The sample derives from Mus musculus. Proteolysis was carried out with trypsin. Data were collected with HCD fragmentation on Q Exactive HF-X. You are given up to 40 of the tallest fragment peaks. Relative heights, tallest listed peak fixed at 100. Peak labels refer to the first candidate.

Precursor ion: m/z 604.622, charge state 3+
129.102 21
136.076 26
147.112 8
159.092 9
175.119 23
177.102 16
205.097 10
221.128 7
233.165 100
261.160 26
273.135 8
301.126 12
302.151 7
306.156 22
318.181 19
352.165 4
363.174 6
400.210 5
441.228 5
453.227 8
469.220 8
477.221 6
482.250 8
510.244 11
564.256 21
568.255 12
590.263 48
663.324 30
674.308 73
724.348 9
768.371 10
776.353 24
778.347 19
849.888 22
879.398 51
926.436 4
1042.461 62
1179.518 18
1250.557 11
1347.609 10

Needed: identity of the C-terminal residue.
Arginine, written R.

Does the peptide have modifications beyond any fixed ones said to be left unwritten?
No.

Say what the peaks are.
a2 at 233.165, y12++ at 674.308, y9 at 1042.461, y8 at 879.398, y10++ at 590.263, y6 at 663.324, b2 at 261.160, Y immonium at 136.076, y14++ at 776.353, y1 at 175.119, y15++ at 849.888, int. PAH at 306.156, y5 at 564.256, b3 at 318.181, y7 at 778.347, y10 at 1179.518, int. FG-CO at 177.102, y11 at 1250.557, int. FG at 205.097, y12 at 1347.609, int. FPAH at 453.227, int. PAHY at 469.220, int. GFP at 302.151, y4 at 477.221, int. FGF at 352.165

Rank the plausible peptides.
IFGFPAHYTDVSNMGR (99%)

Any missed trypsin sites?
Missed sites: 0.

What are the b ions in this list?
b2 and b3.

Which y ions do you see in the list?
y1, y4, y5, y6, y7, y8, y9, y10, y11, y12, y14 and y15.